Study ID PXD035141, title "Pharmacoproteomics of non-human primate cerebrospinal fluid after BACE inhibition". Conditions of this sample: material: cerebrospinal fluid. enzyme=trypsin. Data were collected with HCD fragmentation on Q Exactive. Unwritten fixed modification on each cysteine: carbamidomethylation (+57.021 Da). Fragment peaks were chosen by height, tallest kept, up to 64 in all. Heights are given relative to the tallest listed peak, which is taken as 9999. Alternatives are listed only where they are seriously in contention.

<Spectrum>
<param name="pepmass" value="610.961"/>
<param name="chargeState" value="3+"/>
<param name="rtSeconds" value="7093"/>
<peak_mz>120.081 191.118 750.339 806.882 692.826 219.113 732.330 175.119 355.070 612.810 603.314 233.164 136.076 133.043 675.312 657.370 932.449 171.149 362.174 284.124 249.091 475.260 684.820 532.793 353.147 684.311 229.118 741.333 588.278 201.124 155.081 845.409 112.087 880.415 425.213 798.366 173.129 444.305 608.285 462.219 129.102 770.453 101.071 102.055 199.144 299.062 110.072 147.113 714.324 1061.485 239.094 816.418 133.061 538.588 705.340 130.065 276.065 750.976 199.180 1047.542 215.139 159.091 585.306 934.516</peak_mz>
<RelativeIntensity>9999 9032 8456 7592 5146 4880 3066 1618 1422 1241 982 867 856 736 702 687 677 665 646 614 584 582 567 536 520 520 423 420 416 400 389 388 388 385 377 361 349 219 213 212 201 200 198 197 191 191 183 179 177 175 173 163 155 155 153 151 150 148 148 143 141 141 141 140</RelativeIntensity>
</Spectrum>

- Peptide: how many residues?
  A total of 14 residues.

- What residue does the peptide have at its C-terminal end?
  Arginine, R.

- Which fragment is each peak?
  y1+	175.119
y3+	444.305
y8++	532.793
y9++	612.810
y10++	692.826
y11++	750.339
y12++	806.882
y13++	880.415
b2+	219.113
y5-NH3+	657.370
y6-NH3+	770.453
y10-NH3++	684.311
y11-H2O++	741.333
y12-NH3++	798.366
a2+	191.118
internal LD-CO	201.124
internal IT	215.139
internal LD	229.118
internal DC	276.065
Imm-E	102.055
Imm-R-NH3	112.087
Imm-F	120.081
Imm-C(cam)	133.043
Imm-Y	136.076

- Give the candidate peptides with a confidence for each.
  AFLDCCNYITELRR [very high]

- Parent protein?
  Complement C3 (C3, H9EXI6), residues 723 to 736; number of other genes with the same peptide: 1.